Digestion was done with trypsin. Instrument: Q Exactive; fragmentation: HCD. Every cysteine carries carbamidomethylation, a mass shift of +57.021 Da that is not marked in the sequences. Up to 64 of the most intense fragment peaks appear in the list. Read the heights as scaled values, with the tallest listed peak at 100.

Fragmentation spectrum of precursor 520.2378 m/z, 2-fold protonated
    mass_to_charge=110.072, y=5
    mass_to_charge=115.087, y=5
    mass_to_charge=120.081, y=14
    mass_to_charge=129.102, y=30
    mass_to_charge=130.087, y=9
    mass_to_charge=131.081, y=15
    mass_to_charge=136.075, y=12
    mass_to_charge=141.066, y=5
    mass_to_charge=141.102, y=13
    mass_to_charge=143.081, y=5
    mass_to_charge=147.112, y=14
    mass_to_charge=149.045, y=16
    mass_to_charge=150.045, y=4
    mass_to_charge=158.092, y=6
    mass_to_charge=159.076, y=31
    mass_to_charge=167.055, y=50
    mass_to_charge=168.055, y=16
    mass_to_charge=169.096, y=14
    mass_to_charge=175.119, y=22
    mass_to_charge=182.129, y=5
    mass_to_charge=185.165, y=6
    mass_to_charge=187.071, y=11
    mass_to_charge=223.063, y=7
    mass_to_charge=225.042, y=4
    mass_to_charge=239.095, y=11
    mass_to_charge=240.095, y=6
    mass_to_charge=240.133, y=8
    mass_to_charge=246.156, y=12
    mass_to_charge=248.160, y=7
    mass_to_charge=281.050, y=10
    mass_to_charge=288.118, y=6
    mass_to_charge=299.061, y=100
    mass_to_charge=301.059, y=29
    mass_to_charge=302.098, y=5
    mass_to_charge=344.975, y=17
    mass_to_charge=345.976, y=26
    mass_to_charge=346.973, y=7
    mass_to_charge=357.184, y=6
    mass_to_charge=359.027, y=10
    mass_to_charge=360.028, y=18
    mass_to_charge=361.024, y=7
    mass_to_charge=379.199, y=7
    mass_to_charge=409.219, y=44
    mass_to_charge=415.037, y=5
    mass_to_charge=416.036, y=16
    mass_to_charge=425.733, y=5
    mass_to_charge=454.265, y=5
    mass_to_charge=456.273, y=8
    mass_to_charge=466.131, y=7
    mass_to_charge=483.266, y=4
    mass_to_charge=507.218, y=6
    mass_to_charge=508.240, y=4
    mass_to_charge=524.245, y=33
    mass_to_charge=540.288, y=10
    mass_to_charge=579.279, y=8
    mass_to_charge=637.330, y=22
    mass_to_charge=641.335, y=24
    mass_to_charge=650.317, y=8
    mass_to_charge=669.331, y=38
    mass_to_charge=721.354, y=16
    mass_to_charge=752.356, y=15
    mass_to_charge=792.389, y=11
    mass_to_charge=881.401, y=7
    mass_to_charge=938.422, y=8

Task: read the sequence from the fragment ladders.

Precursor record: m/z 520.2378 | charge 2+ | neutral mass 1038.461 Da.

y series from the C-terminal end, starting value H2O + H+ (19.018):
y1 175.119: +156.101 = R
y2 246.156: +71.037 = A
y3 409.219: +163.063 = Y
y4 524.245: +115.026 = maybe D
y5 637.330: +113.085 = L/I
y6 752.356: +115.026 = D
y7 881.401: +129.045 = E
y8 938.422: +57.021 = G
The gap from the last y ion to the whole peptide (MH+) is 101.05, which corresponds to T

Here is the b series, read from the N-terminus and starting from a proton (1.007):
b2 159.076: +158.069 = a gap consistent with A + S, or G + T
b3 288.118: +129.042 = E

Together the steps give TGEDL{115.026}YAR, with each open stretch written as its mass. Each L may be isoleucine.

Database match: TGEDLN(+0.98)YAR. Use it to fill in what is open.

115.026 Da is N(+0.98), whose residues add up to 115.027.
Whole peptide: calculated 1038.462 Da, measured 1038.461.

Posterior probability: 99%
Peak identities: 131.081 = a2; 136.075 = imm. Y; 141.066 = b2-H2O; 158.092 = y1-NH3; 159.076 = b2; 175.119 = y1; 246.156 = y2; 288.118 = b3; 302.098 = internal GED; 409.219 = y3; 507.218 = y4-NH3; 524.245 = y4; 637.330 = y5; 752.356 = y6; 881.401 = y7; 938.422 = y8